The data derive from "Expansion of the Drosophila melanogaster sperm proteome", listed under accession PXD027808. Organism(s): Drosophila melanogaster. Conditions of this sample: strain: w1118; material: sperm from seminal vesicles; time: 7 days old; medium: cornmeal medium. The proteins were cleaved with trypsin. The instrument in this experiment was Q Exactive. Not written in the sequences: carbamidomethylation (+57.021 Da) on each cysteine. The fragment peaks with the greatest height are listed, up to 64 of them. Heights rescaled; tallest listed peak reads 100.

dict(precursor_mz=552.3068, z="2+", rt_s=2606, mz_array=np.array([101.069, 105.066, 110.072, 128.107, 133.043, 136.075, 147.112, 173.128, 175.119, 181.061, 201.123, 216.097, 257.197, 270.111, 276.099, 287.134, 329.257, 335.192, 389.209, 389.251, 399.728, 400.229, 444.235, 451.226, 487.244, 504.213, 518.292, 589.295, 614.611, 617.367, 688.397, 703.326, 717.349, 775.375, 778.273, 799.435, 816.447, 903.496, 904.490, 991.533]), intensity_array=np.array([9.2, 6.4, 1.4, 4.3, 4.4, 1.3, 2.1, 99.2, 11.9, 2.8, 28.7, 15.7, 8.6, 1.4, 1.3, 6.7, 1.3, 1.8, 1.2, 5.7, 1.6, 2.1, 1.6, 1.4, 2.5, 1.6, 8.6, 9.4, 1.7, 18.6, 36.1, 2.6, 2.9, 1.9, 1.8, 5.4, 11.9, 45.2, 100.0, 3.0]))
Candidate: TVSQAVETIR
Probability correct: 99%
Close rivals: n/a
Modifications: none
Bond coverage: 7 of 9
Observed mass: 1102.599 Da
Order not shown by the fragments: T1-V2, T8-I9
Marked peaks: {"175.12": "y1", "389.25": "y3", "518.29": "y4", "617.37": "y5", "688.40": "y6", "816.45": "y7", "903.50": "y8", "201.12": "b2", "487.24": "b5", "799.44": "y7-NH3", "399.73": "y7-H2O++", "173.13": "a2", "216.10": "internal SQ", "287.13": "internal SQA"}